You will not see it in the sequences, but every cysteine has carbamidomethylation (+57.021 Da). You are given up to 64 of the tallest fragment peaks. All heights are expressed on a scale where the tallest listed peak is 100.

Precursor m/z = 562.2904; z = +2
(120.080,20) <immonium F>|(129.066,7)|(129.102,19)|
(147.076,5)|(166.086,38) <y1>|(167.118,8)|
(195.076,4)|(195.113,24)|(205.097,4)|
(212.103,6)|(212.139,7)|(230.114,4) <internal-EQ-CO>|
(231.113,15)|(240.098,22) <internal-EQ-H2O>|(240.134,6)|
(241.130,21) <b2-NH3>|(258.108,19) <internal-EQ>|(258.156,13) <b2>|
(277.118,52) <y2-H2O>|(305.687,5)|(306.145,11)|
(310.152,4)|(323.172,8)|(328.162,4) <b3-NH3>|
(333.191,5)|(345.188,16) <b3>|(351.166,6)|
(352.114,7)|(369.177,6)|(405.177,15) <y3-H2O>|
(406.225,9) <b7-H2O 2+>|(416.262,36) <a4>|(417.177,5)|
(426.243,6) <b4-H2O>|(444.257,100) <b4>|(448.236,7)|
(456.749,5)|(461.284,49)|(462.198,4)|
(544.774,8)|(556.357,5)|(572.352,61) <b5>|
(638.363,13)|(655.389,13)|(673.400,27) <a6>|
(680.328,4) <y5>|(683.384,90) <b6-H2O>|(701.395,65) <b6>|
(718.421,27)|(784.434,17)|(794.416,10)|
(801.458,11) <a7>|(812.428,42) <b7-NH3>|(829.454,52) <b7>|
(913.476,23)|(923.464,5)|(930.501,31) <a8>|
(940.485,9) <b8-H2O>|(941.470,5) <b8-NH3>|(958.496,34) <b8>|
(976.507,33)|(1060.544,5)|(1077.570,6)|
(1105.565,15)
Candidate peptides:
1. TRSVKEQEF (high, 99%)
Mods: none | Calculated mass: 1122.5669 Da | Precursor error: -0.6 ppm | Bond coverage: 7 of 8 | Protein: Monoglyceride lipase faah-4 (faah-4, Q9U217) | Species: Caenorhabditis elegans | Precursor neutral mass: 1122.566 Da | Residues whose order the peaks leave open: T1-R2

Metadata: Species of origin: Caenorhabditis elegans. Recorded for this sample: strain: syp-4::ha(ie29); gfp::cosa-1(meIs8); genotype: HA-tagged SYP-4, GFP-tagged COSA-1; material: meiotic nuclei from germline; time: young adult (48 hours after L1); medium: peptone-enriched nematode growth medium with E. coli OP50; treatment: bait: anti-HA antibody (SYP-4::HA); extract: anti-HA immunoprecipitation, in-gel digestion. The digesting enzyme was chymotrypsin.